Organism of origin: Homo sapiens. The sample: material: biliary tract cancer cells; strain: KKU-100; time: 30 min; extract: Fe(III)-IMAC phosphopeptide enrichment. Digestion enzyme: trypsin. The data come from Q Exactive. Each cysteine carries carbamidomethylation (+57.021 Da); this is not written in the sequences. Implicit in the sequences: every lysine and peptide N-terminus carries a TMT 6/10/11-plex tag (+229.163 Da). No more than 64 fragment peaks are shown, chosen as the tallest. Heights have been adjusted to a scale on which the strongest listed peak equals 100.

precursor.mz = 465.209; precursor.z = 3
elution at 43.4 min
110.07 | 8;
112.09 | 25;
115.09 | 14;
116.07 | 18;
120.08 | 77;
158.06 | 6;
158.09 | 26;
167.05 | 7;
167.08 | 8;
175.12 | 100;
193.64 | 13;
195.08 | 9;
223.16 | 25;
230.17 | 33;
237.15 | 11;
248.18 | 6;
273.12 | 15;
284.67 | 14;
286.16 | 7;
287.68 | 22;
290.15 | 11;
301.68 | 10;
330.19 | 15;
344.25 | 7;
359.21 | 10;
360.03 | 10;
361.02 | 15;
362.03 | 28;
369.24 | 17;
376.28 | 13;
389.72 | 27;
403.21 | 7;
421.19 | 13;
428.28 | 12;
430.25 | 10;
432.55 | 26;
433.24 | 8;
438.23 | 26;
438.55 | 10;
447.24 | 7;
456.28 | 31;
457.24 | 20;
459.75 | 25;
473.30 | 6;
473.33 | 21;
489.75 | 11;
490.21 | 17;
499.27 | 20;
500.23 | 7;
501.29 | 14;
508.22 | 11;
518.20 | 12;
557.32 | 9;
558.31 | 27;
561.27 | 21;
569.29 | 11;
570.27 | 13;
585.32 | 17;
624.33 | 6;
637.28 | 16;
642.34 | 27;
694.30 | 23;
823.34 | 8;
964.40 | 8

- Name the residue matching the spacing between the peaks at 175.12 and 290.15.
  A gap of 115.03 fits aspartate (D), residue mass 115.03.

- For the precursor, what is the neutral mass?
  A neutral mass of 1392.605 Da follows from (m/z − 1.00728) × 3.

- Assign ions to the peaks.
  175.12 [y1], 290.15 [y2], 421.19 [y3], 193.64 [b1++], 237.15 [b2++], 301.68 [b3++], 330.19 [b4++], 158.09 [y1-NH3], 273.12 [y2-NH3], 490.21 [y4-H3PO4], 637.28 [y5-H3PO4], 694.30 [y6-H3PO4], 823.34 [y7-H3PO4], 456.28 [b2-NH3], 585.32 [b3-NH3], 642.34 [b4-NH3], 438.23 [b6-H3PO4++], 561.27 [b8-H3PO4++], 432.55 [precursor-H3PO4+++], 112.09 [immonium R-NH3], 120.08 [immonium F], 230.17 [whole tag]

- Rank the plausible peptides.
  RSEGFS(ph)MDR
Reliability: 99%

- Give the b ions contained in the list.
  b1, b2, b3 and b4.

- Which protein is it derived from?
  Hepatoma-derived growth factor-related protein 2 (HDGFL2, Q7Z4V5), residues 453 to 461.